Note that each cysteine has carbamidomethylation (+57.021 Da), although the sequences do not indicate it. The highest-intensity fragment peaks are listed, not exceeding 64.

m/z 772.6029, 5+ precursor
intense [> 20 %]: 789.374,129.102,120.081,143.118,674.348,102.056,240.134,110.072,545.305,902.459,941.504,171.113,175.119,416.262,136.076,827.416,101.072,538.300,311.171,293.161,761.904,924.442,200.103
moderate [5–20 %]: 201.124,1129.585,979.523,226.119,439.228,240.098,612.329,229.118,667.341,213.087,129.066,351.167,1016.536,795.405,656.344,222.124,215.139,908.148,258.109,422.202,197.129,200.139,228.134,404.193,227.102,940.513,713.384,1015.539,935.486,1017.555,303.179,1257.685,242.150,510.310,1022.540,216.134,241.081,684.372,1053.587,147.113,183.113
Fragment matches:
mz,ion
789.374,y6+
674.348,y5+
102.056,Imm-E
240.134,b2+
110.072,Imm-H
545.305,y4+
902.459,y7+
941.504,y23+++
175.119,y1+
416.262,y3+
101.072,Imm-Q
538.300,b5+
311.171,b3+
293.161,b3-H2O+
761.904,y12++
924.442,b8+
200.103,int AQ
201.124,int VE-CO
1129.585,y9+
439.228,b4+
240.098,int EQ-H2O
229.118,int VE
667.341,b6+
1016.536,y8+ M+1
795.405,b7+
656.344,y5-H2O+
222.124,b2-H2O+
215.139,int LT
258.109,int EQ
422.202,b4-NH3+
197.129,int LT-H2O
200.139,int KA
228.134,int QV
1015.539,y8+
303.179,y2+
1257.685,y10+
242.150,int LQ
684.372,y11-H2O++
Likeliest peptide: (pyro)-QKAQVEQELTTLRLQLEETDHQKNLLDEELQR
P(correct): 99%
PTMs: cyclisation to pyroglutamate on the N-terminus
Monoisotopic mass: 3857.9759 Da
Precursor error: +0.6 ppm
Explained intensity: 62%
Backbone bonds with an ion: 19 of 31
Measured neutral mass: 3857.978 Da
Residues whose order the peaks leave open: Q1-K2, T10-D20, H21-Q22

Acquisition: Sample: Homo sapiens. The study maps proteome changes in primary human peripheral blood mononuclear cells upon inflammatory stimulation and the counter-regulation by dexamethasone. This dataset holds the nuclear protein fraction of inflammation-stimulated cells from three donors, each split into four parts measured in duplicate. The digesting enzyme was trypsin. Fragmented by HCD.